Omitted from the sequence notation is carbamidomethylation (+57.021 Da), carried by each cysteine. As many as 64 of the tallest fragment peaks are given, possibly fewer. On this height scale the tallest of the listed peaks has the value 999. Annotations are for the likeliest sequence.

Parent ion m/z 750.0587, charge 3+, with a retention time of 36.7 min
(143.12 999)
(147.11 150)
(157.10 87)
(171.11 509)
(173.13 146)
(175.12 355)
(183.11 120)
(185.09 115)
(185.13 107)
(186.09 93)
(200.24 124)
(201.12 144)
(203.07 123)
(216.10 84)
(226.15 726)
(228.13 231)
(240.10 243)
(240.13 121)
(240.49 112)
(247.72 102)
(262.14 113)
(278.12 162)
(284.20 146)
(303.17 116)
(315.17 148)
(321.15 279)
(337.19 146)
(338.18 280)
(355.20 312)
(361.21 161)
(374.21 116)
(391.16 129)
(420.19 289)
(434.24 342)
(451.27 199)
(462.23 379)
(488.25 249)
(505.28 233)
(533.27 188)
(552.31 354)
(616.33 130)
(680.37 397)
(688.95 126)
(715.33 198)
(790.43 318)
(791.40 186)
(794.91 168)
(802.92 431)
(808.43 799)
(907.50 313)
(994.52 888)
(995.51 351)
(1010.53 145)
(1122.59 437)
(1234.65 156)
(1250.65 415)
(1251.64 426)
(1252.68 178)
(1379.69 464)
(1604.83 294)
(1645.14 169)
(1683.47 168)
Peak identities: 175.12 -> y1 +R, 338.18 -> y2 +Y, 451.27 -> y3 +L, 552.31 -> y4 +T, 680.37 -> y5 +Q, 808.43 -> y6 +Q, 907.50 -> y7 +V, 994.52 -> y8 +S, 1122.59 -> y9 +Q, 1250.65 -> y10 +Q, 1379.69 -> y11 +E, 1604.83 -> y13 +PK, 802.92 -> y13²⁺, 171.11 -> b2 +GI, 284.20 -> b3 +L, 321.15 -> y2-NH3, 434.24 -> y3-NH3, 790.43 -> y6-H2O, 791.40 -> y6-NH3, 143.12 -> a2, 173.13 -> int(LS-CO), 183.11 -> int(LS-H2O), 201.12 -> int(LS), 203.07 -> int(SD), 216.10 -> int(QS), 226.15 -> int(PK), 228.13 -> int(VQ), 315.17 -> int(QSV), 337.19 -> int(PKE-H2O), 355.20 -> int(PKE), 1251.64 -> y10 isotope
Rank 1: GILSDGTPKEQQSVQQTLYR (99%)
Mods: none | Formula: C96H158N28O34 | Monoisotopic mass: 2247.1495 Da | Precursor error: +2.1 ppm | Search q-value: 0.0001 | Measured neutral mass: 2247.154 Da | Order taken from the database: G1-I2, S4-T7, P8-K9

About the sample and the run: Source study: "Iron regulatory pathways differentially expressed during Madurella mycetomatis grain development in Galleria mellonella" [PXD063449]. Derived from Madurella mycetomatis. Recorded for this sample: strain: MM55; material: mycelia; treatment: iron limitation; time: 7 days; medium: iron-deplete yeast nitrogen base with glucose and glutamine, pH 6.5; extract: SDS lysate, FASP tryptic digest. Proteins were cut into peptides with trypsin. Spectra were recorded on Q Exactive using HCD fragmentation.